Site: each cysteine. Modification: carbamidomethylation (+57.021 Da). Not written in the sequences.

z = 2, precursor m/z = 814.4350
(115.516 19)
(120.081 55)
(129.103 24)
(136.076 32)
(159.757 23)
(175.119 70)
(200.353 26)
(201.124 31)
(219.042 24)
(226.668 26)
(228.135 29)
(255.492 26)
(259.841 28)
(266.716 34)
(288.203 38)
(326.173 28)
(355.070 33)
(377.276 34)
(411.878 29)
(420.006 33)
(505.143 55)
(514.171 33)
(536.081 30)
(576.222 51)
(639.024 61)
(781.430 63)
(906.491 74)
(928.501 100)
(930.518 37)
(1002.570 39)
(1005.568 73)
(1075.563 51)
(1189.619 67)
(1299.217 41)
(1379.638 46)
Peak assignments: 120.081: imm F | 175.119: y1 | 288.203: y2 | 326.173: b3 | 781.430: y6 | 928.501: y7 | 1075.563: y8 | 1189.619: y9
Best candidate: [Gln->pyro-Glu]-QTLLNFFQDLHIR - 99%
Explained intensity: 32%; Cleavages seen: 7 of 12; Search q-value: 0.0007; Source protein: Protein OSCP1 (Oscp1, Q8BHW2); Location: 160-172; Taxon: Mus musculus

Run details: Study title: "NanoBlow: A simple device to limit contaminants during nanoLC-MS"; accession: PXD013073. Source organism: Mus musculus. Whole mouse brain lysed in SDC, reduced/alkylated, trypsin digested, HLB-SPE cleanup; Easy-nLC 1000 with 7 cm C18-AQ column, 12 or 120 min gradients, Q Exactive positive mode, top-15 DDA HCD. Sample details: material: brain tryptic digest; dose: 100 ng peptide injected. Digestion of the proteins employed trypsin. Precursors were fragmented using HCD; instrument: Q Exactive.